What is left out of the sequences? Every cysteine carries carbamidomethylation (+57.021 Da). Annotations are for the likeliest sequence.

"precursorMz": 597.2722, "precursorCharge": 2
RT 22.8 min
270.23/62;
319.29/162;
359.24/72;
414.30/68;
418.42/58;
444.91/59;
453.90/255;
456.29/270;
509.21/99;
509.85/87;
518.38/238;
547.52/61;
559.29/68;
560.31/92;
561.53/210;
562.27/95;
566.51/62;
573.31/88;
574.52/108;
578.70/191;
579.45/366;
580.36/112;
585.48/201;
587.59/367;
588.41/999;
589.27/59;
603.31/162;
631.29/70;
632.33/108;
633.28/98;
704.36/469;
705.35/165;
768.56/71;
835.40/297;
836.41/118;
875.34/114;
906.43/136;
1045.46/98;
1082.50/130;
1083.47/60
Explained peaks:
* 270.23 = b3-H2O+
* 319.29 = y3+
* 359.24 = b4+
* 418.42 = y7++
* 444.91 = y8-H2O++
* 453.90 = y8++
* 456.29 = y4+
* 509.21 = y9-H2O++
* 518.38 = y9++
* 573.31 = b6-H2O+
* 588.41 = precursor-H2O++
* 603.31 = y5+
* 704.36 = y6+
* 705.35 = y6+ M+1
* 835.40 = y7+
* 836.41 = y7+ M+1
* 875.34 = b8+
* 906.43 = y8+
Leading candidate: ASEAMTFHGSR
Match confidence: confident
Alternatives: none in contention
Modified residues: none; Theoretical neutral mass: 1192.5295 Da; Mass error: +0.3 ppm; Intensity explained: 58%; Cleavages seen: 7 of 10; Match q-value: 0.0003; Source protein: Transmembrane protein 256-like protein (A0A8W8IG60); Taxon: Magallana gigas

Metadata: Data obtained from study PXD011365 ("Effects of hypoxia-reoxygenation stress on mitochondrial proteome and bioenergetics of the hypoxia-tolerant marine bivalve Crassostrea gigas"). Source organism: Magallana gigas. Recorded for this sample: material: gill mitochondria; extract: phosphoprotein-enriched mitochondrial proteins. Digestion: trypsin. Fragmentation type: CID. Fragments were measured at unit resolution, so match them within 0.5 m/z.